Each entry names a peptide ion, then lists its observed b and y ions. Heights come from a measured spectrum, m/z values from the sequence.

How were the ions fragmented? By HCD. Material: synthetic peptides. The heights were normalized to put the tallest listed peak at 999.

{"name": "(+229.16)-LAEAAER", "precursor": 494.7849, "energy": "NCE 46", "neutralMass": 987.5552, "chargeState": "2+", "mass_to_charge": [175.12,304.16,343.25,375.20,414.29,446.24,543.33,575.28,614.37,646.32,685.41], "height": [999,30,190,50,210,200,599,40,360,90,80], "annotation": ["y(1)","y(2)","b(1)","y(3)","b(2)","y(4)","b(3)","y(5)","b(4)","y(6)","b(5)"]}

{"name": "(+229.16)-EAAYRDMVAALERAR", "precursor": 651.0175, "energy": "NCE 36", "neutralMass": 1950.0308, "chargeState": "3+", "mass_to_charge": [175.12,201.63,246.16,358.21,359.21,410.73,430.25,468.24,501.29,508.79,533.76,566.30,583.30,618.82,644.35,654.33,664.35,710.88,715.42,775.40,786.46,796.92,853.45,888.97,1016.57,1066.52], "height": [999,54,189,27,189,216,108,621,216,189,135,81,108,216,54,324,135,162,54,351,108,108,81,270,81,54], "annotation": ["y(1)","y(3)^2+","y(2)","y(6)^2+","b(1)","b(5)^2+","b(2)","b(6)^2+","b(3)","y(9)^2+","b(7)^2+","y(10)^2+","b(8)^2+","b(9)^2+","y(11)^2+","b(10)^2+","b(4)","b(11)^2+","y(6)","b(12)^2+","y(7)","y(14)^2+","b(13)^2+","b(14)^2+","y(9)","b(7)"]}

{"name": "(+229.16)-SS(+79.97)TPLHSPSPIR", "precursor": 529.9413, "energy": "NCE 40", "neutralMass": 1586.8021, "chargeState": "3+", "mass_to_charge": [175.12,288.20,317.20,385.26,397.22,466.73,472.29,484.20,502.29,569.34,585.25,656.37,793.43,795.39], "height": [769,40,90,140,80,30,120,40,60,999,100,689,220,150], "annotation": ["y(1)","y(2)","b(1)","y(3)","y(7)^2+","b(6)^2+","y(4)","b(2)","y(9)^2+","y(5)","b(3)","y(6)","y(7)","b(5)"]}

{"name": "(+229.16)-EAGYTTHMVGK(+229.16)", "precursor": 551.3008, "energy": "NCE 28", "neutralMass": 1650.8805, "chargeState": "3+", "mass_to_charge": [359.21,376.28,400.74,430.25,433.30,451.26,495.25,501.78,532.37,560.77,610.30,638.81,647.34,650.33,663.41,751.38,800.47,852.43,989.49], "height": [20,80,320,10,739,40,999,20,999,669,350,20,20,60,679,100,50,430,30], "annotation": ["b(1)","y(1)","y(5)^2+","b(2)","y(2)","y(6)^2+","b(7)^2+","y(7)^2+","y(3)","b(8)^2+","b(9)^2+","b(10)^2+","y(10)^2+","b(4)","y(4)","b(5)","y(5)","b(6)","b(7)"]}

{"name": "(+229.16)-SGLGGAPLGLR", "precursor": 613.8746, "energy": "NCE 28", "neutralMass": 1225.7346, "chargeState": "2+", "mass_to_charge": [175.12,288.20,317.20,345.22,374.22,458.31,487.31,544.33,555.36,601.35,626.40,672.39,683.42,740.44,769.44,853.53,882.52,910.55,939.55,1052.63], "height": [999,30,470,70,220,10,410,110,190,90,50,619,60,260,20,60,150,180,200,210], "annotation": ["y(1)","y(2)","b(1)","y(3)","b(2)","y(4)","b(3)","b(4)","y(5)","b(5)","y(6)","b(6)","y(7)","y(8)","b(7)","y(9)","b(8)","y(10)","b(9)","b(10)"]}

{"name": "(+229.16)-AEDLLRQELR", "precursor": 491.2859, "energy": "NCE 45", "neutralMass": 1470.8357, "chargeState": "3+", "mass_to_charge": [175.12,288.20,301.21,351.21,407.75,417.25,430.25,464.29,521.80,545.28,586.33,592.83,658.36,771.45], "height": [450,370,120,10,10,50,190,180,20,999,10,30,210,70], "annotation": ["y(1)","y(2)","b(1)","y(5)^2+","y(6)^2+","y(3)","b(2)","y(7)^2+","y(8)^2+","b(3)","y(9)^2+","b(8)^2+","b(4)","b(5)"]}

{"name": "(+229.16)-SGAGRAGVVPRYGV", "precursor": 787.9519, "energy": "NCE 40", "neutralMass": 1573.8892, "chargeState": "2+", "mass_to_charge": [175.11,317.20,338.17,374.22,443.26,445.26,492.79,502.28,541.32,565.83,591.32,619.37,658.38,690.39,729.42,846.48,885.51,917.52,984.58,1081.63], "height": [98,535,253,295,338,380,535,155,211,98,859,999,422,295,732,422,380,703,689,113], "annotation": ["y(2)","b(1)","y(3)","b(2)","b(8)^2+","b(3)","b(9)^2+","b(4)","b(10)^2+","y(11)^2+","y(5)","b(11)^2+","b(5)","y(6)","b(6)","y(8)","b(8)","y(9)","b(9)","b(10)"]}

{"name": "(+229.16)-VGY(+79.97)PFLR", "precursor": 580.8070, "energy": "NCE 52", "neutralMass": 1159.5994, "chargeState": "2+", "mass_to_charge": [175.12,288.20,329.24,386.26,435.27,532.32,629.29,726.34,832.38], "height": [999,180,340,979,30,120,460,10,20], "annotation": ["y(1)","y(2)","b(1)","b(2)","y(3)","y(4)","b(3)","b(4)","y(6)"]}

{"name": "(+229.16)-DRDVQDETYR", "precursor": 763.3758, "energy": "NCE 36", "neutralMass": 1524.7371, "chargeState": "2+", "mass_to_charge": [175.12,338.18,345.20,439.23,479.74,501.30,544.26,568.27,591.28,594.79,616.33,676.32,811.36,843.45,910.43,958.48,1025.45,1087.52,1181.55,1188.57,1351.63], "height": [559,40,200,380,250,60,50,999,849,110,270,270,60,40,420,759,230,140,40,30,210], "annotation": ["y(1)","y(2)","b(1)","y(3)","b(6)^2+","b(2)","b(7)^2+","y(4)","y(9)^2+","b(8)^2+","b(3)","b(9)^2+","y(6)","b(5)","y(7)","b(6)","y(8)","b(7)","y(9)","b(8)","b(9)"]}

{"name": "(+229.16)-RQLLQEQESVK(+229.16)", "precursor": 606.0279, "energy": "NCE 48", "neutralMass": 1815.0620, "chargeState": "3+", "mass_to_charge": [193.64,257.67,314.21,370.75,376.28,386.27,410.24,434.78,475.34,499.30,514.33,562.38,563.33,627.41,627.85,671.37,691.42,740.50,819.48,868.56,948.52,997.60,1254.70], "height": [130,350,230,180,999,350,10,310,270,220,110,360,110,120,50,10,140,150,40,70,20,70,10], "annotation": ["b(1)^2+","b(2)^2+","b(3)^2+","b(4)^2+","y(1)","b(1)","y(5)^2+","b(5)^2+","y(2)","b(6)^2+","b(2)","y(3)","b(7)^2+","b(3)","b(8)^2+","b(9)^2+","y(4)","b(4)","y(5)","b(5)","y(6)","b(6)","b(8)"]}

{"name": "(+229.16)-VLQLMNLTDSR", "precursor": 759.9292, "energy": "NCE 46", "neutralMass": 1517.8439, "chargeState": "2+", "mass_to_charge": [175.12,262.15,329.24,377.18,442.32,478.23,570.38,591.31,683.47,705.35,814.51,836.39,928.55,949.48,1077.54,1190.62], "height": [260,999,450,30,280,20,460,20,210,20,60,30,70,30,10,30], "annotation": ["y(1)","y(2)","b(1)","y(3)","b(2)","y(4)","b(3)","y(5)","b(4)","y(6)","b(5)","y(7)","b(6)","y(8)","y(9)","y(10)"]}

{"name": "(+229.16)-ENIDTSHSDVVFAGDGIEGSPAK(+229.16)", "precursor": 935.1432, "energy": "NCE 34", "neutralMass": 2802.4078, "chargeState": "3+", "mass_to_charge": [359.21,376.28,447.31,473.26,513.76,544.37,557.27,586.34,614.79,631.40,664.32,688.42,701.37,713.85,787.39,802.41,817.46,822.91,851.42,889.45,908.93,930.55,937.44,987.57,1026.51,1102.59,1159.62,1228.56,1230.65,1327.63,1377.72,1426.70,1476.79], "height": [10,100,10,10,70,300,80,20,999,70,490,170,100,200,60,40,150,50,10,110,20,20,30,90,30,20,90,40,60,20,50,20,20], "annotation": ["b(1)","y(1)","y(2)","b(2)","b(7)^2+","y(3)","b(8)^2+","b(3)","b(9)^2+","y(4)","b(10)^2+","y(5)","b(4)","b(11)^2+","b(12)^2+","b(5)","y(6)","b(13)^2+","b(14)^2+","b(6)","b(15)^2+","y(7)","b(16)^2+","y(8)","b(7)","y(9)","y(10)","b(9)","y(11)","b(10)","y(12)","b(11)","y(13)"]}

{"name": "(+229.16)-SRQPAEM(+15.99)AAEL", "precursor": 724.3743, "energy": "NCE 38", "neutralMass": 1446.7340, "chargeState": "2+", "mass_to_charge": [132.10,261.14,317.20,332.18,385.23,449.75,473.30,523.27,558.79,594.31,601.36,658.83,769.45,898.49,1045.53,1116.57,1187.60], "height": [94,75,38,38,113,999,226,754,735,735,189,716,94,283,38,38,75], "annotation": ["y(1)","y(2)","b(1)","y(3)","b(5)^2+","b(6)^2+","b(2)","b(7)^2+","b(8)^2+","b(9)^2+","b(3)","b(10)^2+","b(5)","b(6)","b(7)","b(8)","b(9)"]}

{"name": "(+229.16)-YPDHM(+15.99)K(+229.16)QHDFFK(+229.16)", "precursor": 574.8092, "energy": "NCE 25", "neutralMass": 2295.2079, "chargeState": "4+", "mass_to_charge": [371.69,376.28,393.23,416.23,445.21,458.91,461.75,504.60,518.95,523.34,525.78,542.94,564.64,591.96,605.31,623.84,635.33,640.99,670.41,687.87,704.41,742.37,756.40,777.93,785.44,922.50], "height": [50,150,50,40,70,130,100,250,90,250,30,529,999,250,639,50,60,70,350,100,100,30,40,50,240,60], "annotation": ["b(4)^2+","y(1)","b(1)","b(6)^3+","b(5)^2+","b(7)^3+","y(5)^2+","b(8)^3+","y(8)^3+","y(2)","y(6)^2+","b(9)^3+","y(9)^3+","b(10)^3+","b(3)","b(6)^2+","y(11)^3+","b(11)^3+","y(3)","b(7)^2+","y(7)^2+","b(4)","b(8)^2+","y(8)^2+","y(4)","y(5)"]}